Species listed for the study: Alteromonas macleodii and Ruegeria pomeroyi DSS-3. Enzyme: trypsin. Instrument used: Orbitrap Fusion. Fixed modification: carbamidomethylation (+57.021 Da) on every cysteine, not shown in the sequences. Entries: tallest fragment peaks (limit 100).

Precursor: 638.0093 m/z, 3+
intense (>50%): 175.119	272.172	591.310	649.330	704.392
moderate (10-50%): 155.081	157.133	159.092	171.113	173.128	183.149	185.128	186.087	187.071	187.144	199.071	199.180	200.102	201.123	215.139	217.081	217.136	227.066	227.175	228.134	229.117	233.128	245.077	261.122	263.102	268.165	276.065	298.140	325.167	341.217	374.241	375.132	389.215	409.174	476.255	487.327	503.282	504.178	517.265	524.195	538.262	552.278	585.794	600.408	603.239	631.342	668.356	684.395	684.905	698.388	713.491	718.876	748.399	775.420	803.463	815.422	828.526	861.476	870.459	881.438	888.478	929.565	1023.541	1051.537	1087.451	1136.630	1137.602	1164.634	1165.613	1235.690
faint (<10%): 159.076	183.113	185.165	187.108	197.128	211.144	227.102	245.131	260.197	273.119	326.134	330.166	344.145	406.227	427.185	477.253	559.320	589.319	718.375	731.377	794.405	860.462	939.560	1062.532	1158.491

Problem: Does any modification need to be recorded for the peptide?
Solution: No, none.

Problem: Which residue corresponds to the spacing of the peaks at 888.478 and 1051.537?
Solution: They sit 163.059 apart, and that matches tyrosine (Y) (residue mass 163.063).

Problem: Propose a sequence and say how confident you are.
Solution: {"ALYRPWTYLVPYVDR": "99%"}

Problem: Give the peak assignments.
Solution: 157.133: a2 | 159.092: Imm-W | 175.119: y1 | 185.128: b2 | 273.119: y2-NH3 | 325.167: y5++ | 389.215: y3 | 517.265: b8-H2O++ | 552.278: y4 | 649.330: y5 | 731.377: y6-NH3 | 748.399: y6 | 861.476: y7 | 870.459: b7-H2O | 888.478: b7 | 1023.541: a8 | 1051.537: b8
Another precursor seems to contribute: EDVTDIILNLK (2+, m/z 636.86): 245.077: b2 | 260.197: y2 | 344.145: b3 | 374.241: y3 | 487.327: y4 | 600.408: y5 | 713.491: y6 | 929.565: y8